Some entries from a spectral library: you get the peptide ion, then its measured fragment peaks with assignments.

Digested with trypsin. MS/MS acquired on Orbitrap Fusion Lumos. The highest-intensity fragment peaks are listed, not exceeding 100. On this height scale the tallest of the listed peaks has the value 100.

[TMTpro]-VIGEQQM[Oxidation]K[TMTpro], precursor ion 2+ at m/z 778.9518
206.223	1	?
226.817	17	?
226.833	3	?
230.170	2	?
232.177	3	?
233.180	5	?
243.383	1	?
277.219	2	?
305.214	8	cleaved tag
348.257	1	?
358.957	1	?
376.288	11	a1+
388.288	3	?
404.282	26	b1+
406.263	2	?
451.319	10	y1+
489.371	3	a2+
517.366	11	b2+
534.355	8	y2-CH4SO+
538.354	1	?
563.348	1	?
574.390	3	b3+
591.337	1	?
598.355	3	y2+
652.397	2	?
662.415	4	y3-CH4SO+
675.438	2	a4+
682.431	2	?
692.388	2	?
703.430	8	b4+
738.440	3	?
746.952	100	prec-CH4SO++
751.463	2	?
770.441	3	prec-NH3++
790.473	4	y4-CH4SO+
803.495	2	a5+
805.473	2	?
831.490	7	b5+
854.475	4	y4+
904.538	2	?
905.544	3	?
919.516	2	y5-CH4SO+
928.485	1	?
931.554	3	a6+
959.546	6	b6+
976.536	11	y6-CH4SO+
1040.540	5	y6+
1042.590	3	b7-CH4SO+
1089.622	12	y7-CH4SO+
1103.605	2	?
1107.588	1	?
1153.626	7	y7+
1172.622	1	?
1188.693	3	?
1260.729	4	?
1324.728	3	?
1331.761	24	?
1332.760	29	?
1336.772	7	?
1395.768	14	?
1396.766	16	?
1400.799	5	?
1401.805	5	?
Est. probability: 99%

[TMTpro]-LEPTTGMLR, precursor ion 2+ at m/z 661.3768
110.071	18	?
175.119	11	y1+
225.097	1	?
226.821	8	?
230.168	1	?
232.175	3	?
233.180	4	?
254.150	3	?
267.107	2	?
271.176	3	y2-NH3+
288.202	2	y2+
305.214	7	cleaved tag
368.192	13	?
388.287	2	?
390.303	6	a1+
392.716	1	?
405.737	4	?
415.719	9	?
418.298	12	b1+
443.254	4	?
451.320	11	?
467.261	10	?
477.299	4	?
480.241	10	?
519.343	3	a2+
522.357	7	?
529.775	5	?
547.341	17	b2+
548.316	6	?
564.283	3	?
564.788	6	?
573.294	6	?
579.379	6	?
633.404	3	?
638.318	2	?
639.364	4	?
669.425	6	?
693.373	13	?
710.851	2	?
711.356	4	?
731.381	3	?
742.441	7	?
745.441	3	b4+
758.386	5	y7-NH3+
768.489	2	?
775.411	36	y7+
846.491	1	b5+
855.524	4	?
885.498	1	b6-H2O+
897.538	1	?
903.510	10	b6+
904.448	10	y8+
984.564	2	?
1006.549	2	a7+
1017.536	4	?
1034.547	7	b7+
1071.551	1	?
1089.572	5	?
1090.577	5	?
1092.575	1	?
1117.578	5	?
1143.582	14	?
1160.607	57	?
1161.607	100	?
1165.618	23	?
1189.607	5	?
1190.608	6	?
Est. probability: 99%

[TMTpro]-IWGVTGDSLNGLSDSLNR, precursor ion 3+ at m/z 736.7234
159.076	7	TG internal
172.071	5	NG internal
173.128	7	VT-CO internal
175.118	10	y1+
201.123	6	VT internal
203.066	6	DS internal
226.816	5	?
240.133	4	?
242.076	5	GDS-H2O internal
260.087	6	GDS internal
272.134	8	y2-NH3+
274.102	18	TGD internal
285.155	5	LNG internal
289.161	7	y2+
305.214	7	cleaved tag
327.165	4	?
331.202	3	?
343.124	14	?
353.218	3	?
355.160	3	?
361.134	9	TGDS internal
372.187	4	SLNG internal
380.737	3	?
390.302	15	a1+
402.245	5	y3+
418.297	60	b1+
422.256	4	?
428.213	4	?
431.260	17	?
450.766	5	?
489.276	53	y4+
508.279	3	?
532.340	7	?
542.789	2	?
544.236	2	?
551.795	3	?
560.800	5	?
576.382	3	a2+
594.339	2	?
604.303	20	y5+
604.376	26	b2+
630.836	3	?
661.397	100	b3+
674.309	3	y6-NH3+
691.335	72	y6+
702.873	11	?
703.374	12	?
732.471	17	a4+
759.467	3	?
760.465	89	b4+
804.418	17	y7+
817.502	3	?
843.416	3	?
844.421	4	y8-NH3+
861.439	49	y8+
861.520	13	b5+
918.535	6	b6+
940.445	5	?
957.473	5	y9-H2O+
958.457	21	y9-NH3+
975.482	59	y9+
986.449	4	?
1033.561	17	b7+
1071.541	5	y10-NH3+
1088.566	10	y10+
1092.596	3	a8+
1102.582	20	b8-H2O+
1120.593	15	b8+
1158.573	5	y11-NH3+
1175.598	7	y11+
1215.665	2	b9-H2O+
1233.669	2	b9+
1273.601	2	y12-NH3+
1290.628	3	y12+
1291.623	4	y12+ M+1
1312.618	1	?
1329.636	1	y13-H2O+
1330.624	4	y13-NH3+
1347.644	5	y13+
1348.649	5	y13+ M+1
1404.731	1	b11+
1431.674	2	y14-NH3+
1432.671	2	y14-NH3+ M+1
1448.697	3	y14+
1449.694	4	y14+ M+1
Est. probability: 99%

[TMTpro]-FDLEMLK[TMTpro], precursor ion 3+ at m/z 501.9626
172.115	1	?
217.137	8	ML-CO internal
226.817	7	?
226.833	2	?
230.170	1	?
232.177	3	?
233.095	2	?
233.180	5	?
245.132	1	ML internal
282.705	3	y2++
305.214	7	cleaved tag
388.288	4	?
424.287	2	a1+
450.317	5	?
451.320	100	y1+
452.282	10	b1+
461.305	1	?
495.326	1	?
563.400	2	?
564.404	48	y2+
566.305	3	?
567.309	78	b2+
606.378	1	?
652.398	6	a3+
679.394	2	?
680.393	42	b3+
689.418	2	?
695.444	15	y3+
707.425	3	?
781.440	12	a4+
791.421	1	b4-H2O+
806.477	1	y4-H2O+
808.434	4	?
809.435	84	b4+
912.482	3	a5+
940.475	12	b5+
Est. probability: 99%